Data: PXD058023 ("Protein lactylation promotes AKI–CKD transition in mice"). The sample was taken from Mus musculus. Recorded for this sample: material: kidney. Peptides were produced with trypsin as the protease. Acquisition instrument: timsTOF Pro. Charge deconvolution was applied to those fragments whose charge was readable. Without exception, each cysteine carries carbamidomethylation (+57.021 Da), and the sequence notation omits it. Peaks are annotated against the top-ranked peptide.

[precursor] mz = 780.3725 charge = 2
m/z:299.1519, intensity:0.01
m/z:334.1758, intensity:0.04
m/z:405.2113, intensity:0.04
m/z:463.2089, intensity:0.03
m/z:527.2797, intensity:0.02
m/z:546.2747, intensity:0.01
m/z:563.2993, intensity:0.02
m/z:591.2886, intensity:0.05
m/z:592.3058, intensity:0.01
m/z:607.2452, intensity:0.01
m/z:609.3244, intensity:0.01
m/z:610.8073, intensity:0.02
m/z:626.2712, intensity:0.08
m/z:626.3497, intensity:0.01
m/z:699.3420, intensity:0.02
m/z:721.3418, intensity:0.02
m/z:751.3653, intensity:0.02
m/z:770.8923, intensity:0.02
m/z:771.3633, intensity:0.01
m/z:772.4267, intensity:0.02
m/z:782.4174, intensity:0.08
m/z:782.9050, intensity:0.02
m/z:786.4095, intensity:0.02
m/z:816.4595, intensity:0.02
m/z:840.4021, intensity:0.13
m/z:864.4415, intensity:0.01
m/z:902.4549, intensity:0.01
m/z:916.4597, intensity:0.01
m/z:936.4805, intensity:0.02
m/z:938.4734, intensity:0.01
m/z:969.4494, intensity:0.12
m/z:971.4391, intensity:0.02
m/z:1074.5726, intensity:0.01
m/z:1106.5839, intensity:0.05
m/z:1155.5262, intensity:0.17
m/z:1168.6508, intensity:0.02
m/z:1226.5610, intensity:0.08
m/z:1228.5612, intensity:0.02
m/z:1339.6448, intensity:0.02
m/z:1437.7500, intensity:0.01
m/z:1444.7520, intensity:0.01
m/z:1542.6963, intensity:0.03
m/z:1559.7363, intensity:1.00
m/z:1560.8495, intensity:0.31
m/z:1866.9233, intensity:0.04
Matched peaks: [(463.2089, "y3"), (626.2712, "y4"), (840.4021, "y5"), (969.4494, "y6"), (1155.5262, "y7"), (1226.5610, "y8"), (1339.6448, "y9"), (334.1758, "b3"), (405.2113, "b4"), (591.2886, "b5"), (916.4597, "b7-H2O"), (563.2993, "a5"), (771.3633, "precursor-H2O²⁺"), (1559.7363, "precursor")]
Match: YGLAWEK(+86.04)YCQR
Conf.: fairly confident
Close rivals: none found
Modifications: hydroxyisobutyrylation on K7
Chemical formula: C71H102N18O20S
Theoretical neutral mass: 1558.7238 Da
Explained intensity: 66%
Backbone bonds with an ion: 7 of 10
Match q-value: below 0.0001
Measured neutral mass: 1558.730 Da
Residues the ladder does not order: Y1-G2, C9-R11